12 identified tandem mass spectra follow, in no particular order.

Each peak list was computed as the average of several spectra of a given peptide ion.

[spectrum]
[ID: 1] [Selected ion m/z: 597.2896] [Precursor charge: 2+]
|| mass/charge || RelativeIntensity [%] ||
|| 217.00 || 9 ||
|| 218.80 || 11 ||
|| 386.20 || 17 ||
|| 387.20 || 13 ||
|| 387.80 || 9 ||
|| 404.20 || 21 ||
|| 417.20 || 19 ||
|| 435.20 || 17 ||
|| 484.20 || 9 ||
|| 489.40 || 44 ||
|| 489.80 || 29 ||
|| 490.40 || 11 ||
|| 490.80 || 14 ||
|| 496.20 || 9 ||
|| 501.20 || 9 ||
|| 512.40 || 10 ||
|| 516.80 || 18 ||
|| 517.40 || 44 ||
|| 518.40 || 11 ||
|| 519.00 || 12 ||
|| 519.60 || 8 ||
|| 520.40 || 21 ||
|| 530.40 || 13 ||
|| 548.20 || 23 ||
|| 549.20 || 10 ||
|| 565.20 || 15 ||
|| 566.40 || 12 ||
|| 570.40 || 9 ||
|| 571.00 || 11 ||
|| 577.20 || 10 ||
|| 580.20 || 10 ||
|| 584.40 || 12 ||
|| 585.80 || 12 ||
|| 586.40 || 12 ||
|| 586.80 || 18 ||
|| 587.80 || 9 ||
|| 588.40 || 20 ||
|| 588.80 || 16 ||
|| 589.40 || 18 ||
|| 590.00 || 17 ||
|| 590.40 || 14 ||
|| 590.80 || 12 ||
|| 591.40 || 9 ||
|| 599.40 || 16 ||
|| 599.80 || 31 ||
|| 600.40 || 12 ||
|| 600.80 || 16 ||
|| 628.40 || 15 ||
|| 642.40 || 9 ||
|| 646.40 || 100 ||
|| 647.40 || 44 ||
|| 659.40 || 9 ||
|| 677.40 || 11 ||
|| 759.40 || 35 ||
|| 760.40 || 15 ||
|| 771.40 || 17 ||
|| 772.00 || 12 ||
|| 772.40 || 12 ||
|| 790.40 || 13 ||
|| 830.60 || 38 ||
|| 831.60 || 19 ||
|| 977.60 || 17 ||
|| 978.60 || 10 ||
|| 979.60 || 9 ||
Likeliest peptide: SEM(+15.99)AIELQEK
Est. probability: 99%
Elemental formula: C49H84N12O20S
Peak identities: 217.00 = b2; 386.20 = y3-H2O; 404.20 = y3; 417.20 = b4-H2O; 435.20 = b4; 489.40 = y8^2; 517.40 = y4; 518.40 = y4 M+1; 548.20 = b5; 549.20 = b5 M+1; 588.40 = precursor-H2O^2; 646.40 = y5; 647.40 = y5 M+1; 659.40 = b6-H2O; 677.40 = b6; 759.40 = y6; 760.40 = y6 M+1; 790.40 = b7; 830.60 = y7; 831.60 = y7 M+1; 977.60 = y8; 978.60 = y8 M+1

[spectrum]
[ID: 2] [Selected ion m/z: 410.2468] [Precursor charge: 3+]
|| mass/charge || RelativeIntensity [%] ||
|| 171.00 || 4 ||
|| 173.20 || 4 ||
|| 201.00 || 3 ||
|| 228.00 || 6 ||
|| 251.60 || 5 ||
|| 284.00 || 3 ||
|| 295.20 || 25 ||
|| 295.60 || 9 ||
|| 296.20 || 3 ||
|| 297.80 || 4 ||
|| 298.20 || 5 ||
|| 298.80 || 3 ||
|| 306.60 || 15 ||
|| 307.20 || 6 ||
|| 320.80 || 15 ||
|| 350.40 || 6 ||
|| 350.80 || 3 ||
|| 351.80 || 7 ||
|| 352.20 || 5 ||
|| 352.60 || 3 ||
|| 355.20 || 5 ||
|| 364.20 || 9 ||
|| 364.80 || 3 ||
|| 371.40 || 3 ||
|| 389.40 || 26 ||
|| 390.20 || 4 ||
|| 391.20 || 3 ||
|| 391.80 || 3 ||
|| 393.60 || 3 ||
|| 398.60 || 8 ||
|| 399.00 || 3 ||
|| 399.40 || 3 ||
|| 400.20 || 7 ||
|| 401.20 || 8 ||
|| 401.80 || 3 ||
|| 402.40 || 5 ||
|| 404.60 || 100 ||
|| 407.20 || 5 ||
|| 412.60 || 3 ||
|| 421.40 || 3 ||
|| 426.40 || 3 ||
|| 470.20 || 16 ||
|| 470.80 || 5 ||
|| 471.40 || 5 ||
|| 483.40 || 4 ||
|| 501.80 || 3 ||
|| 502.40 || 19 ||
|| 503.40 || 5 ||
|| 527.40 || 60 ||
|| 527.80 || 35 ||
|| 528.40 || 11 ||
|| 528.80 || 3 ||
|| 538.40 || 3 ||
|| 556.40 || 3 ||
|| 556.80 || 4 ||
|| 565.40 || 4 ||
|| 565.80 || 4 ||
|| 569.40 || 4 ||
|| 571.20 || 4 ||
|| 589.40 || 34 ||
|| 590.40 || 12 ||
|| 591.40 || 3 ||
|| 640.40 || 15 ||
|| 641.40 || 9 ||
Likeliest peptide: VKELGLSLNQK
Est. probability: 99%
Elemental formula: C54H97N15O17
Peak identities: 295.20 = y5^2; 320.80 = b6^2; 364.20 = b7^2; 389.40 = y3; 390.20 = y3 M+1; 404.60 = precursor-H2O^3; 470.20 = b4; 502.40 = y4; 503.40 = y4 M+1; 527.40 = b5; 589.40 = y5; 590.40 = y5 M+1; 640.40 = b6

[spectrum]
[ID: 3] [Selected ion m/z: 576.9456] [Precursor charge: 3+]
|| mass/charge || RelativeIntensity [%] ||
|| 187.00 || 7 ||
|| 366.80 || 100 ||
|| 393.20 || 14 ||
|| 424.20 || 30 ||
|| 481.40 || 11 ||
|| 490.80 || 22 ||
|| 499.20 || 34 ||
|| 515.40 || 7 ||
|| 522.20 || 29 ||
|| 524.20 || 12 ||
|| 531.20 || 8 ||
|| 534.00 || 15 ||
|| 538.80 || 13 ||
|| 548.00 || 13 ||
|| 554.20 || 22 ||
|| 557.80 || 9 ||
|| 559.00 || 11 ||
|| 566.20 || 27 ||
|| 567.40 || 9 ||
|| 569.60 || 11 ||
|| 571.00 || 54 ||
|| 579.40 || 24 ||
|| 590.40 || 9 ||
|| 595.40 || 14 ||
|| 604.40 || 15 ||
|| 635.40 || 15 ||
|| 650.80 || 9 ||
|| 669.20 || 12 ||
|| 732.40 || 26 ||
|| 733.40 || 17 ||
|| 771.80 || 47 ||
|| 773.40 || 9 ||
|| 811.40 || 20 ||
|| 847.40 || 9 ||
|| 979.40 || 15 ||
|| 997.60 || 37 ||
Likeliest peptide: SVLEHAGTSDPIEAM(+15.99)R
Est. probability: 99%
Elemental formula: C71H117N21O27S
Protein match: Hydroxyacylglutathione hydrolase, mitochondrial (hagh, Q6P963)
Position in protein: 274-289
Peak identities: 187.00 = b2; 366.80 = y6^2; 393.20 = y3; 424.20 = y7^2; 499.20 = b10^2; 515.40 = y14^3; 522.20 = y4; 548.00 = b11^2; 566.20 = b5; 571.00 = precursor-H2O^3; 595.40 = b12-H2O^2; 604.40 = b12^2; 635.40 = y5; 650.80 = y12^2; 669.20 = b13^2; 732.40 = y6; 771.80 = y14^2; 847.40 = y7; 979.40 = b10-H2O; 997.60 = b10

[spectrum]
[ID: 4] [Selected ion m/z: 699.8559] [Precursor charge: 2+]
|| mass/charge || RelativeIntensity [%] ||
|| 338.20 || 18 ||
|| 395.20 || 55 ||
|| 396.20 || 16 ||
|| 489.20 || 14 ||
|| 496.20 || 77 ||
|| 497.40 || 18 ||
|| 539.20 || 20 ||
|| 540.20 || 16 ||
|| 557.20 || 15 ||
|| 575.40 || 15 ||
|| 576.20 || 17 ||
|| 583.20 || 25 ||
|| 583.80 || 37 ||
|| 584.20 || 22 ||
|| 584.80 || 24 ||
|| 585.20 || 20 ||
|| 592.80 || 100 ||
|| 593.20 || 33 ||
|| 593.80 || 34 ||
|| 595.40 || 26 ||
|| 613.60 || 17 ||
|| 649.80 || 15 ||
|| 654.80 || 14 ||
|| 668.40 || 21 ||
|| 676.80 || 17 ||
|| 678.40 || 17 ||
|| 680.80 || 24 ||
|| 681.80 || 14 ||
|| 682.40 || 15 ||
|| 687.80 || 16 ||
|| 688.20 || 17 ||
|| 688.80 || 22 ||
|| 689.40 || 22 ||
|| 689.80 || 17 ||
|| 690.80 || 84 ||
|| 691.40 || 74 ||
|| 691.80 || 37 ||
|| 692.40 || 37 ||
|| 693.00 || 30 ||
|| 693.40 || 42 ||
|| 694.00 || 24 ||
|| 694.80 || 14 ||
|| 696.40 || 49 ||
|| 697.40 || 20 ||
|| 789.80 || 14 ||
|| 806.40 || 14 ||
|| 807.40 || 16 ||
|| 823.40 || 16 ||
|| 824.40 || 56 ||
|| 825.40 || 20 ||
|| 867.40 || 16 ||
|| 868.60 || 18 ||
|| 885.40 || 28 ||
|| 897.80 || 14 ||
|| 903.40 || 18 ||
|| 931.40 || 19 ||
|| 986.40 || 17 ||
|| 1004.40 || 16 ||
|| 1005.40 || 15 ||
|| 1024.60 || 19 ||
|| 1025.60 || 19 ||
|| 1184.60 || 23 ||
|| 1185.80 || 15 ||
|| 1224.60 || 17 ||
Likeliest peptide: TIC(+57.02)SLQTVTGYR
Est. probability: 99%
Elemental formula: C59H99N17O20S
Peak identities: 338.20 = y2; 395.20 = y3; 396.20 = y3 M+1; 496.20 = y4; 497.40 = y4 M+1; 557.20 = b5-H2O; 575.40 = b5; 592.80 = y10^2; 595.40 = y5; 678.40 = y6-H2O; 690.80 = precursor-H2O^2; 696.40 = y6; 697.40 = y6 M+1; 806.40 = y7-H2O; 807.40 = y7-NH3; 824.40 = y7; 825.40 = y7 M+1; 885.40 = b8-H2O; 903.40 = b8; 1024.60 = y9; 1184.60 = y10; 1224.60 = b11

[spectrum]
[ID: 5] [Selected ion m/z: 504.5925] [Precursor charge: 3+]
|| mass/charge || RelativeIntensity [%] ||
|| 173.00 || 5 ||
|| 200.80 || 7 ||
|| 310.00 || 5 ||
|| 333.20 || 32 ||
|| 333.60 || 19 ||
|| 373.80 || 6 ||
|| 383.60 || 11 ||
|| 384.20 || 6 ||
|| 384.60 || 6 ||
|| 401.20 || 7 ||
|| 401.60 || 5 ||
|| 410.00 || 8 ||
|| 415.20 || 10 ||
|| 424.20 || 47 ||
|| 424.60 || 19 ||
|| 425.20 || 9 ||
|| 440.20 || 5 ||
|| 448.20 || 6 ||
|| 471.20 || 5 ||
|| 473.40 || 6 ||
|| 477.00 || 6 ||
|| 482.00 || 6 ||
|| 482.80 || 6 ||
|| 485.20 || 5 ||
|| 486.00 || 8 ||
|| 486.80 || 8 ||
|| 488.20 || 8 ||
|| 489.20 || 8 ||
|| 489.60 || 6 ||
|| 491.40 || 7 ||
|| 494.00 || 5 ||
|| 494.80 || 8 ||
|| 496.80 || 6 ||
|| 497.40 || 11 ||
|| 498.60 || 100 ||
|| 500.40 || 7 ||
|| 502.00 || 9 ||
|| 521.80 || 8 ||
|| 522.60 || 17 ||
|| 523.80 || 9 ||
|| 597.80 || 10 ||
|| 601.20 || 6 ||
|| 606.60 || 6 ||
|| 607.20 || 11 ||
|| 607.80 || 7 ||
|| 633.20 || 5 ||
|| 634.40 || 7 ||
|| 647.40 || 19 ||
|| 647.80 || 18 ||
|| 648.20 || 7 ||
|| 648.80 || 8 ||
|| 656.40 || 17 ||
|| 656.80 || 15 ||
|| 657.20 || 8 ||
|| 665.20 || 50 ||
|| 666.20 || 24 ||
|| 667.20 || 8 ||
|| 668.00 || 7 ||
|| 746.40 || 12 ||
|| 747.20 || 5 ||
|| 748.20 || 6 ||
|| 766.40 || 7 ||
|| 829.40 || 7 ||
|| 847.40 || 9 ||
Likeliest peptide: SLVFADLTPEEYK
Est. probability: 99%
Elemental formula: C70H106N14O23
Peak identities: 173.00 = a2; 310.00 = y2; 333.20 = y5^2; 373.80 = b7^2; 383.60 = y6^2; 415.20 = b8-H2O^2; 424.20 = b8^2; 440.20 = y7^2; 498.60 = precursor-H2O^3; 597.80 = y10-H2O^2; 607.20 = y10^2; 633.20 = b6; 647.40 = y11-H2O^2 or y5-H2O; 656.40 = y11^2; 665.20 = y5; 666.20 = y5 M+1; 746.40 = b7; 766.40 = y6; 847.40 = b8

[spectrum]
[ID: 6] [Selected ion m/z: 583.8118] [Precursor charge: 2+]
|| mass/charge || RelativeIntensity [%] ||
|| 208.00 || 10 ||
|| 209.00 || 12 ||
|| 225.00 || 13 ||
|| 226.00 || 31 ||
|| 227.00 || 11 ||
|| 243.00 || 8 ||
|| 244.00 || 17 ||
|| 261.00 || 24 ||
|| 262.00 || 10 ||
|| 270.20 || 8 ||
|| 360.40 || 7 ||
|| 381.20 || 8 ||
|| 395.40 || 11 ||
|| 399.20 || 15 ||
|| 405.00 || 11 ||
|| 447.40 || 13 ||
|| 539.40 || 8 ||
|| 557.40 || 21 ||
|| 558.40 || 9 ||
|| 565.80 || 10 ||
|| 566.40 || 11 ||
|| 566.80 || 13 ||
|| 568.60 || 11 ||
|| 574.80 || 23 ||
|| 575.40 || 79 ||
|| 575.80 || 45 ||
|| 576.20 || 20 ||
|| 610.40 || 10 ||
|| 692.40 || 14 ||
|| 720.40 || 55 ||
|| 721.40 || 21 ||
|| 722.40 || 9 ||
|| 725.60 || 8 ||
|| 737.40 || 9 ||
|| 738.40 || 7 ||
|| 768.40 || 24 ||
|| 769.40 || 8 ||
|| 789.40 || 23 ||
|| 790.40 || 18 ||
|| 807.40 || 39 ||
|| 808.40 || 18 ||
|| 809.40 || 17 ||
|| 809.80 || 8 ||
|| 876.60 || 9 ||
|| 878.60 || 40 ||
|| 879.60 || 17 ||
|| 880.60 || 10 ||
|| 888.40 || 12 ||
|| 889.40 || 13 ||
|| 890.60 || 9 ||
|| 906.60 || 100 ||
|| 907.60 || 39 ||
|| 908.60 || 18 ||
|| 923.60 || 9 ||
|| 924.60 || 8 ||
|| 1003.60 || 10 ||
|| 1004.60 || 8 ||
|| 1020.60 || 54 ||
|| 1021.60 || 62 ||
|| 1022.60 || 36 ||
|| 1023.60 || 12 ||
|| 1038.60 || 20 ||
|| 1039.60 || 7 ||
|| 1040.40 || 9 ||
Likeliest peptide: RLESAYSVNK
Est. probability: 99%
Elemental formula: C50H83N15O17
Peak identities: 261.00 = y2; 270.20 = b2; 360.40 = y3; 381.20 = b3-H2O; 399.20 = b3; 447.40 = y4; 539.40 = b5-H2O; 557.40 = b5; 558.40 = b5 M+1; 574.80 = precursor-H2O^2; 610.40 = y5; 720.40 = b6; 721.40 = b6 M+1; 768.40 = y7; 769.40 = y7 M+1; 789.40 = b7-H2O; 807.40 = b7; 808.40 = b7 M+1; 888.40 = b8-H2O; 889.40 = b8-NH3; 890.60 = b8-NH3 M+1; 906.60 = b8; 907.60 = b8 M+1; 1003.60 = b9-NH3; 1004.60 = b9-NH3 M+1; 1020.60 = b9

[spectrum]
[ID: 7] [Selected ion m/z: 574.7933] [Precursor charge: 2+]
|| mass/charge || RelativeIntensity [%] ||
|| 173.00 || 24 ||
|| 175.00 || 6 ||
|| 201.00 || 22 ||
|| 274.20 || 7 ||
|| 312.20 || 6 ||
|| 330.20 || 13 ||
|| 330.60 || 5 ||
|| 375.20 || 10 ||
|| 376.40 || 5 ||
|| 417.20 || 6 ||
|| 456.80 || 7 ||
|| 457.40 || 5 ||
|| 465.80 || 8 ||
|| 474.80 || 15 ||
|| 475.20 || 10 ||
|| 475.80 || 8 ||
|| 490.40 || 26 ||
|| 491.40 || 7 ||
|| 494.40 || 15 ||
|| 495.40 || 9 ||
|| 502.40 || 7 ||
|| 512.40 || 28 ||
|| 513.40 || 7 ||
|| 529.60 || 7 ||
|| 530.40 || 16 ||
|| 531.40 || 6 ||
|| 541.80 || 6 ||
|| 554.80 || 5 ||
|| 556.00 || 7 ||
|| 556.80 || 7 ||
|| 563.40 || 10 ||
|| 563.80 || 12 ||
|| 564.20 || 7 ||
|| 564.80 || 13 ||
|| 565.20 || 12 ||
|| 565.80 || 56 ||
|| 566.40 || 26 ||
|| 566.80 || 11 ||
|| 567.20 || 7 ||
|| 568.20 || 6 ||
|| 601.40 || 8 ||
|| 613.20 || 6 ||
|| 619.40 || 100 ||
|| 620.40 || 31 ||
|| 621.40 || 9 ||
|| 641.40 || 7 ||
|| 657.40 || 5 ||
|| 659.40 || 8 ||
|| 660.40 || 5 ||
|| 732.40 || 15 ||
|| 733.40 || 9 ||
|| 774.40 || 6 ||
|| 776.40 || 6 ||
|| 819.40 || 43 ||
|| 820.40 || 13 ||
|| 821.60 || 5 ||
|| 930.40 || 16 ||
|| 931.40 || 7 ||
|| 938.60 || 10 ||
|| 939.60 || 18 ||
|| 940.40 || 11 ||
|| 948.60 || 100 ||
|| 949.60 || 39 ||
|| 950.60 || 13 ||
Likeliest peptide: TVESIEDTVR
Est. probability: 99%
Elemental formula: C47H81N13O20
Protein match: Phenylalanine--tRNA ligase alpha subunit (farsa, Q1JPX3)
Position in protein: 128-137
Peak identities: 173.00 = a2; 175.00 = y1; 201.00 = b2; 274.20 = y2; 312.20 = b3-H2O; 330.20 = b3; 375.20 = y3; 417.20 = b4; 474.80 = y8^2; 490.40 = y4; 491.40 = y4 M+1; 502.40 = a5; 512.40 = b5-H2O; 513.40 = b5-H2O M+1; 530.40 = b5; 531.40 = b5 M+1; 565.80 = precursor-H2O^2; 601.40 = y5-H2O; 619.40 = y5; 620.40 = y5 M+1; 641.40 = b6-H2O; 659.40 = b6; 732.40 = y6; 733.40 = y6 M+1; 774.40 = b7; 819.40 = y7; 820.40 = y7 M+1; 948.60 = y8; 949.60 = y8 M+1

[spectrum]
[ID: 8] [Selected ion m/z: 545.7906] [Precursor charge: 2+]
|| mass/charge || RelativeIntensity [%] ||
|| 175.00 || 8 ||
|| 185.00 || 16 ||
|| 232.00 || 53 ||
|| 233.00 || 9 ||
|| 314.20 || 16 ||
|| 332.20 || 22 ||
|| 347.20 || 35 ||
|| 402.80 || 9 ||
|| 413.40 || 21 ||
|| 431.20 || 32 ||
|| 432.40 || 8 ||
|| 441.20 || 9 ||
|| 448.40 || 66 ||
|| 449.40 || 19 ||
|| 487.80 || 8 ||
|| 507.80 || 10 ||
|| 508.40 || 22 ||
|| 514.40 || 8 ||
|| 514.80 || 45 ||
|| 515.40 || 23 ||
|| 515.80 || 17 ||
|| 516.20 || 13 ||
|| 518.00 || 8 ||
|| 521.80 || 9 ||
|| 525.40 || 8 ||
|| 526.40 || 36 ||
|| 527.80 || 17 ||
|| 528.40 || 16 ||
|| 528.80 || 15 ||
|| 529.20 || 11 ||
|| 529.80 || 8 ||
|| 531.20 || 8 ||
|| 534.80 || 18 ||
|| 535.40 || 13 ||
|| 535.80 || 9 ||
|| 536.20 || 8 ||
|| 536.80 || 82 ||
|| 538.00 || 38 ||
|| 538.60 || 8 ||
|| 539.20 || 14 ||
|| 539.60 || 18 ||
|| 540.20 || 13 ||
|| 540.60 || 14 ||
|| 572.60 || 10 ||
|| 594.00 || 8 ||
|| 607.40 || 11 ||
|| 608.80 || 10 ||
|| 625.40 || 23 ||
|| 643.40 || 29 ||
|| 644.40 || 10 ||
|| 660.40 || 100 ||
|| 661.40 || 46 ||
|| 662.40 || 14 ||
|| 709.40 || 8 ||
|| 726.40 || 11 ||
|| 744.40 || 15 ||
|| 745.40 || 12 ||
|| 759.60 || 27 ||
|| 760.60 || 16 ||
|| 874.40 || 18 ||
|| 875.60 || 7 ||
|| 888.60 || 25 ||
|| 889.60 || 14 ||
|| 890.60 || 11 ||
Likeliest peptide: TTEVIVTDGR
Est. probability: 99%
Elemental formula: C45H79N13O18
Peak identities: 175.00 = y1 or a2; 232.00 = y2; 314.20 = b3-H2O; 332.20 = b3; 347.20 = y3; 431.20 = b4; 432.40 = b4 M+1; 448.40 = y4; 449.40 = y4 M+1; 526.40 = b5-H2O; 536.80 = precursor-H2O^2; 625.40 = b6-H2O; 643.40 = b6; 644.40 = b6 M+1; 660.40 = y6; 661.40 = y6 M+1; 726.40 = b7-H2O; 744.40 = b7; 759.60 = y7; 760.60 = y7 M+1; 888.60 = y8; 889.60 = y8 M+1

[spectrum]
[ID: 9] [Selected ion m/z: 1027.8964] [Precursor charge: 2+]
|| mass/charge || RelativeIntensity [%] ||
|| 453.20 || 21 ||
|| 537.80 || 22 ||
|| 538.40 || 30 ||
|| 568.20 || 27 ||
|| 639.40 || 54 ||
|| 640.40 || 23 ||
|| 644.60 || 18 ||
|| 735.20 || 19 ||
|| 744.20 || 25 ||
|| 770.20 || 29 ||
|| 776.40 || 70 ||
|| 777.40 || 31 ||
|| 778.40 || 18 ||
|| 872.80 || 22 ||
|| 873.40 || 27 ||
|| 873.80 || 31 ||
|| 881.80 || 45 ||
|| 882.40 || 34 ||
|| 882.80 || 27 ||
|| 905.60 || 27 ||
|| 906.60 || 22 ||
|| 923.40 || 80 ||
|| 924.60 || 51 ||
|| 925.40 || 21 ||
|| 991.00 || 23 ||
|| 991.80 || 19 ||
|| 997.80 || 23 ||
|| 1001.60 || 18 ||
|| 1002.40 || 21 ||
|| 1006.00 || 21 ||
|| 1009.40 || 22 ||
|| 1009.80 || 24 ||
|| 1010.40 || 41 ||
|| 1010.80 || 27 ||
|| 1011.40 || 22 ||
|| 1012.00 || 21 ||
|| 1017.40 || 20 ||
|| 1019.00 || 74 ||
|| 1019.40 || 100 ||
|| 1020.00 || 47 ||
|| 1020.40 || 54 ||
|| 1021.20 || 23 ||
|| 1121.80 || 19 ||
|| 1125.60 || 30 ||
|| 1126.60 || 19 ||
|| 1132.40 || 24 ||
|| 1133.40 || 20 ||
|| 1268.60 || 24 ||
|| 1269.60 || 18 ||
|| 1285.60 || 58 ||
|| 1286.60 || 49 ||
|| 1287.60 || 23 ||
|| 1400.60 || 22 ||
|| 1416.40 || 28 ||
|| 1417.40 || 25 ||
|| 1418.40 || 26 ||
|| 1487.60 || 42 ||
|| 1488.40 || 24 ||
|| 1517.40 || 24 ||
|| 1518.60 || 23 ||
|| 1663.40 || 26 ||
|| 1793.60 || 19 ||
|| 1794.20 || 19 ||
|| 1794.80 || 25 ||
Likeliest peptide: YEC(+57.02)DSDC(+57.02)SDFHTYLSR
Est. probability: 99%
Elemental formula: C85H119N23O33S2
Peak identities: 453.20 = b3; 538.40 = y4; 568.20 = b4; 639.40 = y5; 640.40 = y5 M+1; 770.20 = b6; 776.40 = y6; 777.40 = y6 M+1; 881.80 = y14^2; 923.40 = y7; 924.60 = y7 M+1; 1017.40 = b8; 1019.00 = precursor-H2O^2; 1125.60 = y9; 1126.60 = y9 M+1; 1132.40 = b9; 1133.40 = b9 M+1; 1285.60 = y10; 1286.60 = y10 M+1; 1400.60 = y11; 1416.40 = b11; 1417.40 = b11 M+1; 1487.60 = y12; 1488.40 = y12 M+1; 1517.40 = b12; 1518.60 = b12 M+1; 1793.60 = b14

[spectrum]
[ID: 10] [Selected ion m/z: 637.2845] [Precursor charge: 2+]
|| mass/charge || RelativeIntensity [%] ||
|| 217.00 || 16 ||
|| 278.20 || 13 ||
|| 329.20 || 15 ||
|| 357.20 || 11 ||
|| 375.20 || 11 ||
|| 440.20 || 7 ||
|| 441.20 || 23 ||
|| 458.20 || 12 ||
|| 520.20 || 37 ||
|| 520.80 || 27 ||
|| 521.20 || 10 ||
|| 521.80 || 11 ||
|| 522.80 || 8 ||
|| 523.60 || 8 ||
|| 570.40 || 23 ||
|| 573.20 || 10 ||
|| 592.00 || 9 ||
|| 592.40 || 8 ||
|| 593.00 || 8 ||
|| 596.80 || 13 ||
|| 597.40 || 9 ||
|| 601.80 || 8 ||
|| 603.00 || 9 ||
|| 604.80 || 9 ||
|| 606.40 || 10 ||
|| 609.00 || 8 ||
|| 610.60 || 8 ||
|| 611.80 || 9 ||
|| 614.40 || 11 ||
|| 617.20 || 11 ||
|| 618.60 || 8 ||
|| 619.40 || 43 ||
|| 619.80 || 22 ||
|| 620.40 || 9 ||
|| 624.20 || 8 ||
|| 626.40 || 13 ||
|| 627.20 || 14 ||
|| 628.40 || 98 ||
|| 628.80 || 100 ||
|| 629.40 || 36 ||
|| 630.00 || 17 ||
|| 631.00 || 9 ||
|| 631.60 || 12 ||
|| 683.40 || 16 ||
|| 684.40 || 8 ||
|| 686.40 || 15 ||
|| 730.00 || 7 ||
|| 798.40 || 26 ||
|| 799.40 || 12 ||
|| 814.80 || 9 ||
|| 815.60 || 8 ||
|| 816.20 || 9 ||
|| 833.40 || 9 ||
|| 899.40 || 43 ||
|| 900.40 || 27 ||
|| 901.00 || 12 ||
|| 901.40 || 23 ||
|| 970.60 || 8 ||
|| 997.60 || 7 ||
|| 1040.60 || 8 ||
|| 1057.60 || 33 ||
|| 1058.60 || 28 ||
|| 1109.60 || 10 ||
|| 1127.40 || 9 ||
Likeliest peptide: TDSATDLEYMK
Est. probability: 99%
Elemental formula: C53H84N12O22S
Peak identities: 217.00 = b2; 278.20 = y2; 357.20 = b4-H2O; 375.20 = b4; 441.20 = y3; 458.20 = b5-H2O; 570.40 = y4; 573.20 = b6-H2O; 628.40 = precursor-H2O^2; 683.40 = y5; 684.40 = y5 M+1; 686.40 = b7-H2O; 798.40 = y6; 799.40 = y6 M+1; 833.40 = b8; 899.40 = y7; 900.40 = y7 M+1; 970.60 = y8; 1057.60 = y9; 1109.60 = b10-H2O; 1127.40 = b10

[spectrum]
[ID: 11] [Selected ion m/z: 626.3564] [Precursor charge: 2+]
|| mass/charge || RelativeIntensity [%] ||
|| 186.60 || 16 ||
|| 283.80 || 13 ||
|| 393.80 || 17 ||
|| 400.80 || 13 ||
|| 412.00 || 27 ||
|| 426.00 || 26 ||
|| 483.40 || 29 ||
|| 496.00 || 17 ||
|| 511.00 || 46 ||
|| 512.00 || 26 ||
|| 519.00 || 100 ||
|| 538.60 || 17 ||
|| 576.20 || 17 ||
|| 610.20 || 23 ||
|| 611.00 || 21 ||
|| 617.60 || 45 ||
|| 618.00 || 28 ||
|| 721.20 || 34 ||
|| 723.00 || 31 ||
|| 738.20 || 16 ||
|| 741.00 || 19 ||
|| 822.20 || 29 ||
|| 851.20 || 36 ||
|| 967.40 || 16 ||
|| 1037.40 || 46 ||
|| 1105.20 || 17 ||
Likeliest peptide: TIADLQVVQHK
Est. probability: 99%
Elemental formula: C55H94N16O17
Peak identities: 283.80 = y2; 400.80 = b4; 412.00 = y3; 426.00 = y7^2; 483.40 = y8^2; 496.00 = b5-H2O; 511.00 = y4; 519.00 = y9^2; 610.20 = y5; 618.00 = precursor-NH3^2; 723.00 = b7-H2O; 738.20 = y6; 741.00 = b7; 822.20 = b8-H2O; 851.20 = y7; 1037.40 = y9; 1105.20 = b10

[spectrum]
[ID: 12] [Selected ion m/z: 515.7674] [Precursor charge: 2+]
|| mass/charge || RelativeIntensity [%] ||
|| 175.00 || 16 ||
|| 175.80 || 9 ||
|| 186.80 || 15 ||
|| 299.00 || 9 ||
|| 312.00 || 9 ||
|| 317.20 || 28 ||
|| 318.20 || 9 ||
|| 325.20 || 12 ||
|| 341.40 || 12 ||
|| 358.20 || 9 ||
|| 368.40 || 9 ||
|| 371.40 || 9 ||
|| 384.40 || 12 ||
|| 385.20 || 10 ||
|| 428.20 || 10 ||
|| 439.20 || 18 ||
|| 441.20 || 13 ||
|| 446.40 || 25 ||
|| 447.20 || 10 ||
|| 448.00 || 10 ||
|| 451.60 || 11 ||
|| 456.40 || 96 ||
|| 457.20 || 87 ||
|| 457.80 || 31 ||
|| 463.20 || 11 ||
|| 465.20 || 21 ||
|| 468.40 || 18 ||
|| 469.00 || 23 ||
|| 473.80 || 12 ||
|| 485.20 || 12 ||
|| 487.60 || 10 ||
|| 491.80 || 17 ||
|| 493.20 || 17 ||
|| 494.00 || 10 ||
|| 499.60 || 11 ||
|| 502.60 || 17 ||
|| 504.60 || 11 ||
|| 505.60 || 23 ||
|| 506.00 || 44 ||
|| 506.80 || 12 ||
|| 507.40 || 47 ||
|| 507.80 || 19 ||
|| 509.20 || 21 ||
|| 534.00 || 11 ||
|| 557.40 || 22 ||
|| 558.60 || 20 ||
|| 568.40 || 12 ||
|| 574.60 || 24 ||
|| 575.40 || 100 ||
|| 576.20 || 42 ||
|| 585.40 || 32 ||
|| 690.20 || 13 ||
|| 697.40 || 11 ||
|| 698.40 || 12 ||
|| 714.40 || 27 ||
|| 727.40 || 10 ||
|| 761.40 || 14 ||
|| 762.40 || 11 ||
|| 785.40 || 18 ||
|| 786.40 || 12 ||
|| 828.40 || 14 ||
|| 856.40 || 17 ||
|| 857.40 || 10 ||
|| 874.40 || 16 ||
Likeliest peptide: RLADEEAAR
Est. probability: 99%
Elemental formula: C41H71N15O16
Peak identities: 175.00 = y1; 317.20 = y3; 341.40 = b3; 446.40 = y4; 447.20 = y4 M+1; 456.40 = b4; 568.40 = b5-NH3; 575.40 = y5; 585.40 = b5; 690.20 = y6; 697.40 = b6-NH3; 714.40 = b6; 761.40 = y7; 785.40 = b7; 856.40 = b8; 857.40 = b8 M+1; 874.40 = y8

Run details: Species: Danio rerio. Tandem mass spectra were obtained by CID. The fragment scans are low resolution (about ±0.5 m/z).